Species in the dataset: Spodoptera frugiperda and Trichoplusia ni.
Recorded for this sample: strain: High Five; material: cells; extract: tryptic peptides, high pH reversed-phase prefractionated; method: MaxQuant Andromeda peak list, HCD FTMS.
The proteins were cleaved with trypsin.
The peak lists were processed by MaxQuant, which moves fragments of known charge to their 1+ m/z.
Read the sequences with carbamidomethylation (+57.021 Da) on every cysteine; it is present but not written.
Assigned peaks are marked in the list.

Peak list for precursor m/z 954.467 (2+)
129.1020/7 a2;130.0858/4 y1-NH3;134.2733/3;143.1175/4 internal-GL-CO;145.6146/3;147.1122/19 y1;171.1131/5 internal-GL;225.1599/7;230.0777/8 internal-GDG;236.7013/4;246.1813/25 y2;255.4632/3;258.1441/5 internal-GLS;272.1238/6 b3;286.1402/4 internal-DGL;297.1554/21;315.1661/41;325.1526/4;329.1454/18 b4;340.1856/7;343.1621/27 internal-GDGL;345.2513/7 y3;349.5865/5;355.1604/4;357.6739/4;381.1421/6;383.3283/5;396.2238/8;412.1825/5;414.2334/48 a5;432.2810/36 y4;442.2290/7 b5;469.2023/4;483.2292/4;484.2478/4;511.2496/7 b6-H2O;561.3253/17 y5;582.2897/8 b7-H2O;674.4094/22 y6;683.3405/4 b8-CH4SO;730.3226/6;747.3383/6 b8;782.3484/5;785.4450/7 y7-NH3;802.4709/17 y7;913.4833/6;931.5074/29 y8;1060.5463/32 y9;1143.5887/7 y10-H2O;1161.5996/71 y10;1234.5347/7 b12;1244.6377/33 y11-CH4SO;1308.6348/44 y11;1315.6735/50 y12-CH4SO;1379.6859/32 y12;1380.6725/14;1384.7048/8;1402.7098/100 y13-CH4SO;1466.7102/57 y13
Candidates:
  VGDGLSAM[Oxidation]TEEQLESVVK: 99%
Chemical formula: C79H134N20O32S
Theoretical neutral mass: 1906.9194 Da
Cleavages seen: 15 of 17
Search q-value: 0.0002
Protein match: Phospholipase A-2-activating protein (LOC113502317, A0A7E5WG13)
Position in protein: 539-556
Species: Trichoplusia ni
Observed mass: 1906.919 Da